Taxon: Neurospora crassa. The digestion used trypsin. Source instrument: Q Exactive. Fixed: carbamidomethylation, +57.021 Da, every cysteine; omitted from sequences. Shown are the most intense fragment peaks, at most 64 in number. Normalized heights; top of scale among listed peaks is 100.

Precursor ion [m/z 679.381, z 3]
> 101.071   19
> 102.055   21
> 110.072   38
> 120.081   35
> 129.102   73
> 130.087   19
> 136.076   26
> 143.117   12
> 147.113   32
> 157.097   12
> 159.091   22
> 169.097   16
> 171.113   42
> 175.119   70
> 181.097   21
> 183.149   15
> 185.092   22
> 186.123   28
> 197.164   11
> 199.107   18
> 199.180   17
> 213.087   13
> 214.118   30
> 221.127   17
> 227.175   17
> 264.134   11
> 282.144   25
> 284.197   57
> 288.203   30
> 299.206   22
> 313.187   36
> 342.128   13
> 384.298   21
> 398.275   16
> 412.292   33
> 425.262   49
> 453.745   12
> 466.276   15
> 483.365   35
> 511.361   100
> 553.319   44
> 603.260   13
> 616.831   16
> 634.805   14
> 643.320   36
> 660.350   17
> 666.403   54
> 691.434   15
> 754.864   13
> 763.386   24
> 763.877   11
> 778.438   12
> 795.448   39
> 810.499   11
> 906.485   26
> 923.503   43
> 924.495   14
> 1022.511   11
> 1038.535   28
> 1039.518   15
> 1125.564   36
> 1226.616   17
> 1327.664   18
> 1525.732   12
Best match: KGLLVPTTTSDQELQHLR 90%
Elemental formula: C88H150N26O29; Matched intensity: 63%; Protein match: Eukaryotic translation initiation factor 6 (tif-6, Q7S2W6); Location: 68-85; Protein's organism: Neurospora crassa; Observed mass: 2035.121 Da; Residues the ladder does not order: K1-G2, P6-T7
Peak labels: 175.12 = y1 | 288.20 = y2 | 425.26 = y3 | 553.32 = y4 | 666.40 = y5 | 795.45 = y6 | 923.50 = y7 | 1038.54 = y8 | 1125.56 = y9 | 1226.62 = y10 | 1327.66 = y11 | 763.39 = y13++ | 186.12 = b2 | 299.21 = b3 | 412.29 = b4 | 511.36 = b5 | 810.50 = b8 | 906.49 = y7-NH3 | 453.75 = y7-NH3++ | 754.86 = y13-NH3++ | 169.10 = b2-NH3 | 384.30 = a4 | 483.37 = a5 | 143.12 = internal GL-CO | 171.11 = internal GL | 181.10 = internal PT-H2O | 199.11 = internal PT | 199.18 = internal LL-CO | 227.18 = internal LL | 284.20 = internal GLL | 603.26 = internal PTTTSD | 101.07 = imm Q | 102.06 = imm E | 110.07 = imm H